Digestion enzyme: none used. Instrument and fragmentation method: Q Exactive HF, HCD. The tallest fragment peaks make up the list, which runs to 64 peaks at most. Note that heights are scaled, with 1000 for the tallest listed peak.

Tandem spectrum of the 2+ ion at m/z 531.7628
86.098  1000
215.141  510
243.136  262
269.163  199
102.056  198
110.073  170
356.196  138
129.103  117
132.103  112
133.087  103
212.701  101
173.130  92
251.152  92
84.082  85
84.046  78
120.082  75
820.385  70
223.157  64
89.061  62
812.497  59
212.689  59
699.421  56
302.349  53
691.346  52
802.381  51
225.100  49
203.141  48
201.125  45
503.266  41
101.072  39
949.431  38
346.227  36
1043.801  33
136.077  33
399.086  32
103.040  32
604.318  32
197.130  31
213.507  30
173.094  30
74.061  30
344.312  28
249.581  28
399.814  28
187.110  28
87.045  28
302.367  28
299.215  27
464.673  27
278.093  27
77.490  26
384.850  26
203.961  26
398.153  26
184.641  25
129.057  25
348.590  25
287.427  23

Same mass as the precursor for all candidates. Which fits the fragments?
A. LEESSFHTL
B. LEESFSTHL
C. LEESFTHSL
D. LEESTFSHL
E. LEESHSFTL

Option D, LEESTFSHL.

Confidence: very strong
Assigned peaks: 132.103 (y1) | 269.163 (y2) | 356.196 (y3) | 503.266 (y4) | 604.318 (y5) | 691.346 (y6) | 820.385 (y7) | 949.431 (y8) | 243.136 (b2) | 251.152 (y2-18) | 802.381 (y7-18) | 215.141 (a2) | 225.100 (internal-SH) | 74.061 (Imm-T) | 84.046 (Imm-E-18) | 86.098 (Imm-L/I) | 102.056 (Imm-E) | 110.073 (Imm-H) | 120.082 (Imm-F)